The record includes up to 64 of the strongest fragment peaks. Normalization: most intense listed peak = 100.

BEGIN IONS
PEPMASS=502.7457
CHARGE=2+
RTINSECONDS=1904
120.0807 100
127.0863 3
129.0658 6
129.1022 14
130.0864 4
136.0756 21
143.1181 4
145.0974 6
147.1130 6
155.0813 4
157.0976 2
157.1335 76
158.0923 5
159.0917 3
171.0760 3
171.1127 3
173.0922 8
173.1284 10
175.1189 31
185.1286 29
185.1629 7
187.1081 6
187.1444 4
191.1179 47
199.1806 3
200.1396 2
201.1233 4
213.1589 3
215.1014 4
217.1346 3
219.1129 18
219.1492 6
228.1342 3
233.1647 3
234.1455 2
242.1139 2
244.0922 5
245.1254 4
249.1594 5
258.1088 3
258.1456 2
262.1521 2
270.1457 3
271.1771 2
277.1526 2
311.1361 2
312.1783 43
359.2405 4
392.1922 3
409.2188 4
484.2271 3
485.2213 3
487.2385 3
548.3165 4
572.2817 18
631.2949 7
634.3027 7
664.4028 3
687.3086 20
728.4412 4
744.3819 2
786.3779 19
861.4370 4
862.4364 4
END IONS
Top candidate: AFVDYFSR (0.99)
Modified residues: none | Molecular formula: C48H65N11O13 | Theoretical neutral mass: 1003.4763 Da | Intensity explained: 47% | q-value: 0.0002 | Protein: 3-ketoacyl-CoA reductase (HSD17B12, A0A8V0ZBE0) | Species: Gallus gallus
Labelled peaks: immonium F = 120.0807 | immonium Y = 136.0756 | y1-NH3 = 158.0923 | y1 = 175.1189 | internal VD-CO = 187.1081 | a2 = 191.1179 | internal VD = 215.1014 | b2 = 219.1129 | y2-NH3 = 245.1254 | y2 = 262.1521 | internal YF = 311.1361 | y3-NH3 = 392.1922 | y3 = 409.2188 | y4 = 572.2817 | y5 = 687.3086 | y6 = 786.3779

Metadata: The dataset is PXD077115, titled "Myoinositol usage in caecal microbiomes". In terms of species, the sample is from Gallus gallus. Digestion was done with trypsin. Mass spectrometer Q Exactive HF, fragmentation HCD.